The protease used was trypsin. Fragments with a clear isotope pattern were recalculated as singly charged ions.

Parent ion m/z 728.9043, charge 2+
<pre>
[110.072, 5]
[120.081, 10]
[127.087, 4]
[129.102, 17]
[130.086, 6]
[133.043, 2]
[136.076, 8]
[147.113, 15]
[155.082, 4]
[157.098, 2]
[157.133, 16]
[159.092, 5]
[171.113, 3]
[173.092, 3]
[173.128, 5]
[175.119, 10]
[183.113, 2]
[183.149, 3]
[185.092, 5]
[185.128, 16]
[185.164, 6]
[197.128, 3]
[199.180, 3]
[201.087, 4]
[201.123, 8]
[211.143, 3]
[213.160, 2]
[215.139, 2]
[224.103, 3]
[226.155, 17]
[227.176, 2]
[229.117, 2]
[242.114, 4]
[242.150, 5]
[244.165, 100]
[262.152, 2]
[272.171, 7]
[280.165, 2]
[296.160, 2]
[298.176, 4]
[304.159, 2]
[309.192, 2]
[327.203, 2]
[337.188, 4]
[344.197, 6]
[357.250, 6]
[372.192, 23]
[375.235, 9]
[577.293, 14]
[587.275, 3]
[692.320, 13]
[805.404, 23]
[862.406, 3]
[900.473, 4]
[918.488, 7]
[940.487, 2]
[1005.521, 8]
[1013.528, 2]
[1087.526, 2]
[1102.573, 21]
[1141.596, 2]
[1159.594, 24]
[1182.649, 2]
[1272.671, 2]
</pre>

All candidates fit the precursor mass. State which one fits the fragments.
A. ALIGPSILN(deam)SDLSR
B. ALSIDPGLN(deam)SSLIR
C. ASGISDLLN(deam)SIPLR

Answer: A

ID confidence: very high
Ion assignments:
175.12,y1
262.15,y2
375.24,y3
577.29,y5
692.32,y6
805.40,y7
918.49,y8
1005.52,y9
1102.57,y10
1159.59,y11
1272.67,y12
185.13,b2
900.47,y8-H2O
157.13,a2
224.10,int. GPS-H2O
242.11,int. GPS
280.17,int. PSI-H2O
298.18,int. PSI